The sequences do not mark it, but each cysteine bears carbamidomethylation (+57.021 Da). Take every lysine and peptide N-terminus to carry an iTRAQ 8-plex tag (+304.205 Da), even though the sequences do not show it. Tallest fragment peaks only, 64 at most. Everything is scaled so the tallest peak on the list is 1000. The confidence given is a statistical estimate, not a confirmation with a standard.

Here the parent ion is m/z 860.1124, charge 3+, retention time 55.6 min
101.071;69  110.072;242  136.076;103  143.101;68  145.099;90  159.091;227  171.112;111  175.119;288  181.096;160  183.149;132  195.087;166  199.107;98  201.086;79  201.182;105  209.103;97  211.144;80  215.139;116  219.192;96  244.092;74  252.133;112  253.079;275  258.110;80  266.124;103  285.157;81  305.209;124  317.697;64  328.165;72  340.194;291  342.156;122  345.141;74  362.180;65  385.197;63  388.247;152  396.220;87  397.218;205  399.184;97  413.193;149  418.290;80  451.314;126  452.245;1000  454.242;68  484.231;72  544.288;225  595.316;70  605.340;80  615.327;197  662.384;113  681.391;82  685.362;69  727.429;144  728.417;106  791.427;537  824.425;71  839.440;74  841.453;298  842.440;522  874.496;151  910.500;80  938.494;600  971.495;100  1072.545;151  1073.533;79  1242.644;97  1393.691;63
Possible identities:
1. M(+15.99)PLEFPTAEGLTDQLAFGHAL (very strong, 99%)
Modified residues: oxidation on M1
Monoisotopic mass: 2577.3092 Da
Mass error: +2.4 ppm
Bond coverage: 13 of 20
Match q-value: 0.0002
Source protein: Transgelin (C7M84_003918, A0A423TLY4)
Protein positions: 69-89
Organism: Penaeus vannamei
Measured neutral mass: 2577.315 Da
Peak assignments:
101.071 imm. Q
110.072 imm. H
171.112 internal GL
181.096 internal PT-H2O
183.149 internal PL-CO
195.087 internal GH
199.107 internal PT
201.086 internal AE
209.103 internal HA
211.144 internal PL
215.139 internal LT
244.092 internal DQ
258.110 internal AEG
266.124 internal GHA
340.194 y(3)
342.156 internal FGH
345.141 internal TDQ
397.218 y(4)
399.184 internal PTAE
413.193 internal AFGH
452.245 b(1)
544.288 y(5)
615.327 y(6)
662.384 b(3)
727.429 b(4)-CH4SO
728.417 y(7)
791.427 b(4)
839.440 y(8)-NH3
874.496 b(5)-CH4SO
910.500 a(5)
938.494 b(5)
971.495 y(9)
1072.545 y(10)
1242.644 y(12)
1393.691 b(10)

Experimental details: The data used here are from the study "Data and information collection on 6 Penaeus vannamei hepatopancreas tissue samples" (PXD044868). Taxon: Penaeus vannamei. Experimental condition: material: hepatopancreas; treatment: white spot syndrome virus infection; time: 12 h post infection. enzyme=trypsin. Run on Q Exactive HF.